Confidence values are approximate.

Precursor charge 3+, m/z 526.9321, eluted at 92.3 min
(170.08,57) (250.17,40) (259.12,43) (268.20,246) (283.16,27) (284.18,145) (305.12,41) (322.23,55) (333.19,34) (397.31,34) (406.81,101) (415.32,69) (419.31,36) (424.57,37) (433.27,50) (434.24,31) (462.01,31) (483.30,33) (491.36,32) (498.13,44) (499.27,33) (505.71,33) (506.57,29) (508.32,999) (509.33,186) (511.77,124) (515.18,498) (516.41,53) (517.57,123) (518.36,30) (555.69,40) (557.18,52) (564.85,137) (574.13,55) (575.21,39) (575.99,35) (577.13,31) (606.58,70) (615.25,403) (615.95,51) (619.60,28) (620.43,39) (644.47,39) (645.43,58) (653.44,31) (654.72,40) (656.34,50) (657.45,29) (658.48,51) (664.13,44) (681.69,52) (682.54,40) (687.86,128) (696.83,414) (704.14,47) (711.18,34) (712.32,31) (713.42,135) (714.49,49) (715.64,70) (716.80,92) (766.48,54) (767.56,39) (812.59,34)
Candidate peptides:
- WYTPSYK[+8.0142]DDFLK[+8.0142], 99%
Mods: a heavy SILAC label on K7 and a heavy SILAC label on K12 | Molecular formula: C64[13C]12H103N11[15N]4O21 | Monoisotopic mass: 1577.7737 Da | Mass error: +0.5 ppm | Matched intensity: 26% | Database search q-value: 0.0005 | Organism: Staphylococcus aureus | Observed mass: 1577.774 Da | Residues whose order the peaks leave open: P4-K7, L11-K12
Labelled peaks: 268.20: y2; 415.32: y3; 645.43: y5; 564.85: y9++; 615.25: y10++; 696.83: y11++; 687.86: y11-H2O++; 322.23: a2

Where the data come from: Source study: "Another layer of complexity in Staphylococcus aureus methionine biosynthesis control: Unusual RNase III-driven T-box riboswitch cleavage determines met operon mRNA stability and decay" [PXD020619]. Organism: Staphylococcus aureus subsp. aureus str. Newman. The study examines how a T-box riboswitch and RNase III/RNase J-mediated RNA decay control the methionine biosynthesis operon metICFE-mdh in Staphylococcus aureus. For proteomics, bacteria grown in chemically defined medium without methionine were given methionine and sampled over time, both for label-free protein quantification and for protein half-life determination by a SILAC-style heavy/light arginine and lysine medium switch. Enzyme: trypsin. Fragmentation was carried out by CID. The fragment scans are low resolution (about ±0.5 m/z).